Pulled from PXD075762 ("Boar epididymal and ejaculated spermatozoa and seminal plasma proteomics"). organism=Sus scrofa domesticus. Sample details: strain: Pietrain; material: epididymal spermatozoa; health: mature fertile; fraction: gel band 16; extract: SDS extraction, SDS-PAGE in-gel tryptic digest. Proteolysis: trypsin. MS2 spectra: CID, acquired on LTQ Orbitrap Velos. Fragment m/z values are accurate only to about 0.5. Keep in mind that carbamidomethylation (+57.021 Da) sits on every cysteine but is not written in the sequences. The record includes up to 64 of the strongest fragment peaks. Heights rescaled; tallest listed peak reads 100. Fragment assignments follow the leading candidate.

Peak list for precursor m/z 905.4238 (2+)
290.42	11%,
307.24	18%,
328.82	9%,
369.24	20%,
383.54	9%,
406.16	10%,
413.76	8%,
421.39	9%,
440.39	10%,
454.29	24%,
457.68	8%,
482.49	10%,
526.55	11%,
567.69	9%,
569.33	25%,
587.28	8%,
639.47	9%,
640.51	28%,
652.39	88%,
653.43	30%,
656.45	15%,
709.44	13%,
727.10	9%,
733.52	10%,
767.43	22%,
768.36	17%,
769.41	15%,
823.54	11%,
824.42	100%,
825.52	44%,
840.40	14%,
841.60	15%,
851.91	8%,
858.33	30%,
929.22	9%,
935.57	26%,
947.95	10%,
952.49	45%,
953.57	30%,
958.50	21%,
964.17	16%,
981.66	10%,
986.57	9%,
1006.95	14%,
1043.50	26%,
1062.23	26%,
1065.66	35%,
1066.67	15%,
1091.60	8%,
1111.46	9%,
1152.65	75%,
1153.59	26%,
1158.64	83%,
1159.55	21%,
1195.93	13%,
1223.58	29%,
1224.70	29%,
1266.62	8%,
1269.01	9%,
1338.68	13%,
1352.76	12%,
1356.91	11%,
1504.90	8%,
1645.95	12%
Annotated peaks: 307.24 [y2], 369.24 [b4-18], 454.29 [y3], 569.33 [b6-18], 587.28 [b6], 652.39 [y5], 653.43 [y5 isotope], 767.43 [y6], 824.42 [y7], 825.52 [y7 isotope], 840.40 [b9-18], 952.49 [y8], 953.57 [y8 isotope], 958.50 [a10], 986.57 [b10], 1043.50 [b11], 1065.66 [y9], 1066.67 [y9 isotope], 1152.65 [y10], 1153.59 [y10 isotope], 1158.64 [b12], 1159.55 [b12 isotope], 1223.58 [y11], 1338.68 [b14-18], 1352.76 [y12]
Ranking: {"SLADAEASLQGDPTFCK": 0.99}
Elemental formula: C76H120N20O29S
Calculated monoisotopic mass: 1808.8251 Da
Mass error: +4.4 ppm
Observed mass: 1808.833 Da
Order not fixed by the main ion series: S1-A5, P13-T14, C16-K17